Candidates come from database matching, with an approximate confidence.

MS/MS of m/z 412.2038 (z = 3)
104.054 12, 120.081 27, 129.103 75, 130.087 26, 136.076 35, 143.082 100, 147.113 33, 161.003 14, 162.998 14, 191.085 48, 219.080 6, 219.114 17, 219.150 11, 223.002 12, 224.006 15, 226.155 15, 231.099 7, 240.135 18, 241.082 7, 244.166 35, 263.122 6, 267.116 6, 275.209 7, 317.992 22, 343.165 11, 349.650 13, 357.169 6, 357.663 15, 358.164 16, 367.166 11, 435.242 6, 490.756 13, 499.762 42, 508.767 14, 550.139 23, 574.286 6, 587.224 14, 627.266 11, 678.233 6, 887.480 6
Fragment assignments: 129.10 y1-H2O | 191.09 a2 | 499.76 y8-H2O++ | 244.17 y2 | 147.11 y1 | 130.09 y1-NH3 | 226.16 y2-H2O | 508.77 y8++ | 104.05 imm M | 887.48 y7 | 435.24 y7-H2O++ | 219.08 b2 | 574.29 y9++
Best match: SMEEEKEKPK (0.99)
Mods: none; Elemental formula: C51H87N13O20S; Calculated mass: 1233.5911 Da; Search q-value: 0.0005; Source protein: Androgen-induced gene 1 protein (AIG1, Q9NVV5); Residues: 227-236; Order not fixed by the main ion series: E4-K8

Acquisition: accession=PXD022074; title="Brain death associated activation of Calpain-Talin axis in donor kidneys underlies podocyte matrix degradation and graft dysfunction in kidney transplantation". Biological source: Homo sapiens. Digest: trypsin. Acquisition was done on Q Exactive HF.